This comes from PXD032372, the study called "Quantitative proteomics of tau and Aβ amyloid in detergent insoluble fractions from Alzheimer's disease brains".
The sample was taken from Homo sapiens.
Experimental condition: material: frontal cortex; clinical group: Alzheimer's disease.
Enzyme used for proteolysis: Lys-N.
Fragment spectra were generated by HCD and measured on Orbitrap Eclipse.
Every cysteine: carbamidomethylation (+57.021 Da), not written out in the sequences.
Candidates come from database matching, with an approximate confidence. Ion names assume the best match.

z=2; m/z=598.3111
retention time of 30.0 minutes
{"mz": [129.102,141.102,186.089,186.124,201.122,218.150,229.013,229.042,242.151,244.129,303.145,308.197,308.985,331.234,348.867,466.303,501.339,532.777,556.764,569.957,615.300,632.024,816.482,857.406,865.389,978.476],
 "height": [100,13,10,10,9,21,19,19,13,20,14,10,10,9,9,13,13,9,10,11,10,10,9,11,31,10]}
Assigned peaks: 201.122 y2-NH3+, 218.150 y2+, 303.145 b5-NH3++, 331.234 y3+, 865.389 b7+, 978.476 b8+
Candidates:
1. KMQAYQDIKA - possible, 60%
2. other - possible, 40%
Precursor neutral mass: 1194.608 Da